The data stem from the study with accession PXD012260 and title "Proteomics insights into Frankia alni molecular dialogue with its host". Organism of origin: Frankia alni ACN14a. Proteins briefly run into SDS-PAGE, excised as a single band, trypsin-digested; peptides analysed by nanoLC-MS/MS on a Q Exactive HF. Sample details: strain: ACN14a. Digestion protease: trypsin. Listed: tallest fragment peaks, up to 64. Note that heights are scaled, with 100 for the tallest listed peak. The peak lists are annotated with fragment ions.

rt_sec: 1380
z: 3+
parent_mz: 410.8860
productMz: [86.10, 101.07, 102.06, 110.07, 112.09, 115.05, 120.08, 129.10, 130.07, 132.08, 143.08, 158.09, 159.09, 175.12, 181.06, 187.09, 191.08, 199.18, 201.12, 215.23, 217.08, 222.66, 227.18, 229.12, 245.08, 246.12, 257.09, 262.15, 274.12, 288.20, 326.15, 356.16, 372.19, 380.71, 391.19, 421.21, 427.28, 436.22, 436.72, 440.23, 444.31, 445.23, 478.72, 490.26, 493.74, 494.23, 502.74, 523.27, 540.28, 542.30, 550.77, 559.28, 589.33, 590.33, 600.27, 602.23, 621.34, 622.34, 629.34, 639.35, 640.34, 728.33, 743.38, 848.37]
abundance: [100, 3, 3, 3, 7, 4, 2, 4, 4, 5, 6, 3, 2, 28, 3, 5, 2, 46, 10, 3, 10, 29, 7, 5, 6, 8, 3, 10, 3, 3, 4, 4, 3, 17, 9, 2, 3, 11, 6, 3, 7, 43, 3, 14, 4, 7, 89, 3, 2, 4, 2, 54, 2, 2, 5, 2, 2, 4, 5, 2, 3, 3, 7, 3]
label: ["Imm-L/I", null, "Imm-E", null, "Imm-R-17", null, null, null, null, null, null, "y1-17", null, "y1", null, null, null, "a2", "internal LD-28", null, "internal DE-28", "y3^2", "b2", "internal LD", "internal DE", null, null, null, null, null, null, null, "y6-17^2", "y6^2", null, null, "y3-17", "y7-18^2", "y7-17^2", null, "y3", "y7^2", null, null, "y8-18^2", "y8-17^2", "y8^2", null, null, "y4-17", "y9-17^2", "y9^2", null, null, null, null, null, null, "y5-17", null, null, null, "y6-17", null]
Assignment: LLDENSDLRR (confident)
Elemental formula: C50H87N17O19; Monoisotopic mass: 1229.6364 Da; Precursor error: -0.2 ppm; Intensity explained: 78%; Cleavages seen: 6 of 9; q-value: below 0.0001; Protein match: Cell wall synthesis protein Wag31 (FRAAL2205, Q0RNN2); Location: 41-50; Protein's organism: Frankia alni
Probably co-isolated: TSHITVVVESR (3+), giving 262.15 -> y2; 326.15 -> b3; 391.19 -> y3; 490.26 -> y4; 540.28 -> b5; 589.33 -> y5; 639.35 -> b6